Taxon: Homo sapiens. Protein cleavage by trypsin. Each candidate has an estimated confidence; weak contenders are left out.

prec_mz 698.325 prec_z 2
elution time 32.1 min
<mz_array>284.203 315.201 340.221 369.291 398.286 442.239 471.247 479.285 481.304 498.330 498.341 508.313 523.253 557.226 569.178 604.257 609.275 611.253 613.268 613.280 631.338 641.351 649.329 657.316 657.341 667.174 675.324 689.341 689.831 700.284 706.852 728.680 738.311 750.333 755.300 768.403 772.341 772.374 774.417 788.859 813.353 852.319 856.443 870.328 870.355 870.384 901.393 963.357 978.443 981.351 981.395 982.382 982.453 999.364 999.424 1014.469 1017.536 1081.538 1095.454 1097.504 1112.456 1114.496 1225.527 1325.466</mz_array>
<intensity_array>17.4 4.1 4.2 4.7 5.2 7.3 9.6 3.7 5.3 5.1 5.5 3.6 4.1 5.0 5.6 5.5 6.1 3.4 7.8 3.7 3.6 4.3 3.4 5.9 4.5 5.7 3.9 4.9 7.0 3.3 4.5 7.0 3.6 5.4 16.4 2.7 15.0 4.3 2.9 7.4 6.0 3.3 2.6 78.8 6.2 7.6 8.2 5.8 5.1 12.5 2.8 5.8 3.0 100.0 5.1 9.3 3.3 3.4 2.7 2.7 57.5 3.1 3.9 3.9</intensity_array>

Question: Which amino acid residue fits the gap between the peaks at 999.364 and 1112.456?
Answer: A difference of 113.092 is observed; it matches leucine or isoleucine (L/I), residue mass 113.084.

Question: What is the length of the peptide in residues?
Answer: Its length is 13 residues.

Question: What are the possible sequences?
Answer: {"GILLEDGSES[Phospho]PAK": 0.95}

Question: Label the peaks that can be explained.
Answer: 999.364 (y9), 870.328 (y8), 1112.456 (y10), 755.300 (y7), 772.341 (y8-H3PO4), 981.351 (y9-H2O), 471.247 (internal LLED), 1014.469 (y10-H3PO4), 901.393 (y9-H3PO4), 613.268 (y11++), 657.316 (y7-H3PO4), 604.257 (y11-H2O++), 641.351 (b6), 315.201 (y3), 1225.527 (y11), 508.313 (b5-H2O), 649.329 (prec-H3PO4++), 611.253 (y5), 852.319 (y8-H2O)

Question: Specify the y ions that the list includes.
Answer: y3, y5, y7, y8, y9, y10 and y11.

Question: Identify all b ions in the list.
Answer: b6.

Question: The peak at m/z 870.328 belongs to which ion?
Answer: The signal at m/z 870.328 is annotated y8: the last 8 residues (DGSESPAK), charge 1+.